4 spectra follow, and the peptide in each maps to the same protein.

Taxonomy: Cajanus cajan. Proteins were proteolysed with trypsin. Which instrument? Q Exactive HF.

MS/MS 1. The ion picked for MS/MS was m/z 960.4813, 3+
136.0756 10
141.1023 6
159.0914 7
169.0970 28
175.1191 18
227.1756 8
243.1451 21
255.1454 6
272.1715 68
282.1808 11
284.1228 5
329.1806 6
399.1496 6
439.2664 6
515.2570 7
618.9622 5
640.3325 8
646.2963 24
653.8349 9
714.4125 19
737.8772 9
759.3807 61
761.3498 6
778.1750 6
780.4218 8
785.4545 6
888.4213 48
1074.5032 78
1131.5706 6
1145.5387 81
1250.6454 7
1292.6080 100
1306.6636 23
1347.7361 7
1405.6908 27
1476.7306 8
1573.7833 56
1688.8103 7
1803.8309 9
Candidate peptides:
1) KNTITGVAYKDDPAIFAWELMNEPR: almost certain
Fragment ions:
136.0756	Imm-Y
141.1023	int(PA-CO)
159.0914	Imm-W
169.0970	int(PA)
175.1191	y1+
243.1451	b2+
255.1454	y2-NH3+
272.1715	y2+
282.1808	int(PAI)
284.1228	int(DPA)
329.1806	int(NTI)
399.1496	int(DDPA)
439.2664	b4-H2O+
515.2570	y4+
646.2963	y5+
653.8349	b12++
714.4125	b7+
737.8772	b14++
759.3807	y6+
785.4545	b8+
888.4213	y7+
1074.5032	y8+
1145.5387	y9+
1292.6080	y10+
1306.6636	b12+
1405.6908	y11+
1476.7306	y12+
1573.7833	y13+
1688.8103	y14+
1803.8309	y15+

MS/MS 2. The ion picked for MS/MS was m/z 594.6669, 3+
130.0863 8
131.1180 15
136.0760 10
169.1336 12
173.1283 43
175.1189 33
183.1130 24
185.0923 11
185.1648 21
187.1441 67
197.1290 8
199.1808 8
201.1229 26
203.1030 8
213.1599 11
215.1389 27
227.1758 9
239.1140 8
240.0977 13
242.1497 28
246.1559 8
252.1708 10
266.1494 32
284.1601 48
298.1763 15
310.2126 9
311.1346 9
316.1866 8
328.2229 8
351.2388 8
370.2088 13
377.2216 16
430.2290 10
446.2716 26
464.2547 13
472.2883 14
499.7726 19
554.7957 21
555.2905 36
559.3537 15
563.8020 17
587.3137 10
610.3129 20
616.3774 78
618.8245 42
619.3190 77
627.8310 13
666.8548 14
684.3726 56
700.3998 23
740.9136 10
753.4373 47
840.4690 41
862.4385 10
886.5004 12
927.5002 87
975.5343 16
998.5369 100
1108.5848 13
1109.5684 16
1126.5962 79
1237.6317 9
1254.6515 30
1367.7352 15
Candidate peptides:
1) VTTILQQASSHGLTVAR: almost certain
Fragment ions:
173.1283	a2+
175.1189	y1+
183.1130	b2-H2O+
185.0923	int(TT-H2O)
187.1441	int(TI-CO)
197.1290	int(TI-H2O)
199.1808	int(IL-CO)
201.1229	b2+
203.1030	int(TT)
215.1389	int(TI)
227.1758	int(IL)
242.1497	int(LQ)
246.1559	y2+
284.1601	b3-H2O+
298.1763	int(TTI-H2O)
310.2126	int(TIL-H2O)
316.1866	int(TTI)
328.2229	int(TIL)
370.2088	int(LQQ)
377.2216	y7++
446.2716	y4+
464.2547	y9++
499.7726	y10++
554.7957	y11-H2O++
555.2905	y11-NH3++
559.3537	y5+
563.8020	y11++
616.3774	y6+
618.8245	y12-H2O++
619.3190	y12-NH3++
627.8310	y12++
684.3726	y13++
740.9136	y14++
753.4373	y7+
840.4690	y8+
927.5002	y9+
998.5369	y10+
1108.5848	y11-H2O+
1109.5684	y11-NH3+
1126.5962	y11+
1237.6317	y12-NH3+
1254.6515	y12+
1367.7352	y13+
Likely interfering peptide: DGESVLDLSPR (2+, m/z 594.30): y4+ 472.2883, y5+ 587.3137, y6+ 700.3998, y8+ 886.5004

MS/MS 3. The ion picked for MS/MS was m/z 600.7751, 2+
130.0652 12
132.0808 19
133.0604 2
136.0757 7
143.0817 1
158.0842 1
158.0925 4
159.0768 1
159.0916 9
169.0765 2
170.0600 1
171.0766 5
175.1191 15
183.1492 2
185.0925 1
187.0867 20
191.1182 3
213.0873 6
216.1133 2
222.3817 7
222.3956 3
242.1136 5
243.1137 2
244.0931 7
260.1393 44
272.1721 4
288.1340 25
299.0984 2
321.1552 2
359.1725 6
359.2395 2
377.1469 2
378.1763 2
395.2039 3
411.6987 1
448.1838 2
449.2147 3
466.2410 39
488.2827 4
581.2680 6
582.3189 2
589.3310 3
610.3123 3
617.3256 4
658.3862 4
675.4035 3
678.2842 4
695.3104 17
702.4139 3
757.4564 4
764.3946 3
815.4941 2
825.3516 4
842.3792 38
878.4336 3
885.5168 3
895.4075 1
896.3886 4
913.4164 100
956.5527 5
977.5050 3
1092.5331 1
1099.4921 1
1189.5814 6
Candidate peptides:
1) TWAFNDAGYR: almost certain
Fragment ions:
136.0757	Imm-Y
158.0925	y1-NH3+
159.0916	Imm-W
175.1191	y1+
244.0931	int(DAG)
260.1393	a2+
288.1340	b2+
321.1552	y2-NH3+
359.1725	b3+
377.1469	int(FND)
378.1763	y3-NH3+
395.2039	y3+
448.1838	int(AFND)
449.2147	y4-NH3+
466.2410	y4+
581.2680	y5+
678.2842	y6-NH3+
695.3104	y6+
825.3516	y7-NH3+
842.3792	y7+
895.4075	y8-H2O+
896.3886	y8-NH3+
913.4164	y8+
1099.4921	y9+

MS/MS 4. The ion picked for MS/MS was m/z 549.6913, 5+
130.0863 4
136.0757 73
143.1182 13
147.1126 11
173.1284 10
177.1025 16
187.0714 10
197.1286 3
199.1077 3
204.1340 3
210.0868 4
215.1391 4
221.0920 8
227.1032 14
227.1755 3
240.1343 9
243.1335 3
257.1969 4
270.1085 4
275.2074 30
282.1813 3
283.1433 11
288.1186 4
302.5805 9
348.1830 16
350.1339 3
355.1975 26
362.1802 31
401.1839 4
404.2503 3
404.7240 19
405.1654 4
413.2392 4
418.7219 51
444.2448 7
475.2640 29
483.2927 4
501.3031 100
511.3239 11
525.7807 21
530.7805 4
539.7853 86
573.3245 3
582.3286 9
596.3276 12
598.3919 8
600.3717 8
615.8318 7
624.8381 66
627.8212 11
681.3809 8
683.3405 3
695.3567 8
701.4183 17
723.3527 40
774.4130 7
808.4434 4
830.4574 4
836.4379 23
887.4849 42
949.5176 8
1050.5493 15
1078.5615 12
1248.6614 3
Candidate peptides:
1) SIDRNHLLEIGLEGFYGETVPEKK: almost certain
Fragment ions:
130.0863	y1-NH3+
136.0757	Imm-Y
147.1126	y1+
173.1284	a2+
187.0714	int(EG)
197.1286	int(VP)
199.1077	int(PE-CO)
215.1391	int(LE-CO)
221.0920	int(YG)
227.1032	int(PE)
227.1755	int(LL)
243.1335	int(LE)
257.1969	y2-H2O+
270.1085	int(GET-H2O)
275.2074	y2+
288.1186	int(GET)
350.1339	int(YGE)
355.1975	int(PEK)
362.1802	b6++
404.2503	y3+
413.2392	int(LEIG)
418.7219	b7++
444.2448	y8++
475.2640	b8++
483.2927	y4-H2O+
501.3031	y4+
525.7807	y9++
530.7805	b9-H2O++
539.7853	b9++
596.3276	b10++
600.3717	y5+
615.8318	b11-H2O++
624.8381	b11++
627.8212	y11++
681.3809	b12++
683.3405	y12-H2O++
695.3567	a6+
701.4183	y6+
723.3527	b6+
774.4130	b14++
808.4434	a7+
830.4574	y7+
836.4379	b7+
887.4849	y8+
949.5176	b8+
1050.5493	y9+
1078.5615	b9+
1248.6614	b11+

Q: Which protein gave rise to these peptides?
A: mannan endo-1,4-beta-mannosidase (KK1_010975, A0A151TXE1).

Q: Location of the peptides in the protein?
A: VTTILQQASSHGLTVAR (13-29), TWAFNDAGYR (30-39), KNTITGVAYKDDPAIFAWELMNEPR (125-149), SIDRNHLLEIGLEGFYGETVPEKK (172-195).

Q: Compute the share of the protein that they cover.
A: Coverage 22% (76/344 residues).